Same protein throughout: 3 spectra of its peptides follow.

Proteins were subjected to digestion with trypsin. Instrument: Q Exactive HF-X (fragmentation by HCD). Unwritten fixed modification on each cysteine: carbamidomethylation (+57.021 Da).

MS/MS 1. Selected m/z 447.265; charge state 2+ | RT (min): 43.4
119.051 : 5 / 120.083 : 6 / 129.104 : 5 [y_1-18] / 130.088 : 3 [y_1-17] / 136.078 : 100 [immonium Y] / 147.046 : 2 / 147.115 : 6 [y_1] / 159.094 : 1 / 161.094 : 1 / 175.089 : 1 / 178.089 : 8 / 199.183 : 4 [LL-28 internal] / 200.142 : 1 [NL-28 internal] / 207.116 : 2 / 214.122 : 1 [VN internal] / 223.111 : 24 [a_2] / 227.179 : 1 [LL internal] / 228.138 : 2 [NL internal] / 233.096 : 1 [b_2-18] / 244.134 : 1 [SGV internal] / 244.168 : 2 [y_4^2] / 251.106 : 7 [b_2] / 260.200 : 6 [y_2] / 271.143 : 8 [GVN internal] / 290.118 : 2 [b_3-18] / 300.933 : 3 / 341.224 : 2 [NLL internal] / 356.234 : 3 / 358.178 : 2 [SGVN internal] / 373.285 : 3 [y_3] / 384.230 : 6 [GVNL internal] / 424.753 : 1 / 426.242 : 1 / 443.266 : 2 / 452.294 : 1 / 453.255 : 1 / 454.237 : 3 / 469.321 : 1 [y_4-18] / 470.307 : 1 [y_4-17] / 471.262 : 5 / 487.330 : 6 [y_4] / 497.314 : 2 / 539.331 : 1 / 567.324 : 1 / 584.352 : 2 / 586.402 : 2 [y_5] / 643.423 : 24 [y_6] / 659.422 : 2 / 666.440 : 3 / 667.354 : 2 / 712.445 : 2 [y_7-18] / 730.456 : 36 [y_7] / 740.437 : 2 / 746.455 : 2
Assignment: YSGVNLLK
Certainty: 99%

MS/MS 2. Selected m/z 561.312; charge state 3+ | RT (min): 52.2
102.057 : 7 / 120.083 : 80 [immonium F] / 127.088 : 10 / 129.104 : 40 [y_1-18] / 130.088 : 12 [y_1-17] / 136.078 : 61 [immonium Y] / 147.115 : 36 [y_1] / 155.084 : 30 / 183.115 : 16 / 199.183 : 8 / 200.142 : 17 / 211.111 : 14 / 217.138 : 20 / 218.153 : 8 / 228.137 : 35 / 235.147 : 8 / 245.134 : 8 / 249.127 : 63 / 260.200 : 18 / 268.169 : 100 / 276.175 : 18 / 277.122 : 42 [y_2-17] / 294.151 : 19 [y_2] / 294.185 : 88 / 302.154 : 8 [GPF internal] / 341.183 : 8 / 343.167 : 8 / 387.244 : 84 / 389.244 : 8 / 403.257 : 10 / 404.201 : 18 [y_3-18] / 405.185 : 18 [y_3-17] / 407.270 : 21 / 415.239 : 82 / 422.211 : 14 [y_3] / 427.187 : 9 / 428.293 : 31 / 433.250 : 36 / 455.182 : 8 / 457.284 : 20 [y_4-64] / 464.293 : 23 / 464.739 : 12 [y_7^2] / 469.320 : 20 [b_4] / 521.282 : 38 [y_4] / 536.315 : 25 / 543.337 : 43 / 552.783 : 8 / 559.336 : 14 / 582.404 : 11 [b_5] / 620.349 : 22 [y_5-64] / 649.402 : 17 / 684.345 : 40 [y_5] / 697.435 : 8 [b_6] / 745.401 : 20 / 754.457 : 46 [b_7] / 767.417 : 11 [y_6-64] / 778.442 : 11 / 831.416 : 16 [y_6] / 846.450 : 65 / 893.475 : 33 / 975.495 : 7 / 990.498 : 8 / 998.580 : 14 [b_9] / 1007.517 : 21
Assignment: KLNILDGPFYVQM(+15.99)K
Certainty: 99%

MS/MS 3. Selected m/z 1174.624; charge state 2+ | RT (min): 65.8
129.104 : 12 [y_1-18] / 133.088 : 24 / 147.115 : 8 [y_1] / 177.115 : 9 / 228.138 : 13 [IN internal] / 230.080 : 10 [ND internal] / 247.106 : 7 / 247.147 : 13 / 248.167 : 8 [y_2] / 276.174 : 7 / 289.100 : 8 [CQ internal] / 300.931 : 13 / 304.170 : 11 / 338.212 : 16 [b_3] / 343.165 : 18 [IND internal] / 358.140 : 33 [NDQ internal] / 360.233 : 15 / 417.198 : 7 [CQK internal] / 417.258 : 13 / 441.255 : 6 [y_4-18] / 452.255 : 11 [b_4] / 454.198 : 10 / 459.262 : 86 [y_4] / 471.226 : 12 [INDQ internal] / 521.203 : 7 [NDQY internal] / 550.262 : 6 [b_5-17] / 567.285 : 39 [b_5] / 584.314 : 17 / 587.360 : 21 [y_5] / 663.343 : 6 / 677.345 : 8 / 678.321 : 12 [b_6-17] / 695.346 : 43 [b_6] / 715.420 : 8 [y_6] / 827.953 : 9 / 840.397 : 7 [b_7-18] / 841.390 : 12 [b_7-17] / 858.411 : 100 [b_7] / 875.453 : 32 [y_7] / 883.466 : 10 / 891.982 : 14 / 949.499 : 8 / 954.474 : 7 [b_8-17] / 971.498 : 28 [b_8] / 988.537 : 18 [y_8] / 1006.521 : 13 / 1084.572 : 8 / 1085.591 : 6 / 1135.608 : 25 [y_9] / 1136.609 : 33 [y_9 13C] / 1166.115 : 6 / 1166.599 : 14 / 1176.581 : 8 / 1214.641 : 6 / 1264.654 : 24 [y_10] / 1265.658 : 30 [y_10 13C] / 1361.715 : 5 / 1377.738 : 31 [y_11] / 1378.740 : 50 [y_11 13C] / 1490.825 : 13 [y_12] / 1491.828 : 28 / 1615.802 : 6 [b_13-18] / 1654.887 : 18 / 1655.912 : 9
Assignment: (-17.03)-QIINDQYILEFICQKPNTK
Certainty: 99%

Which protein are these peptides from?
Carbamoyl-phosphate synthase small subunit (CKN69_01940, A0A5F0MX12, Carnobacterium divergens).

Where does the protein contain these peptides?
KLNILDGPFYVQMK (230-243), YSGVNLLK (270-277), QIINDQYILEFICQKPNTK (295-313).

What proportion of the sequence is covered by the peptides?
In residues: 41 of 356, or 12%.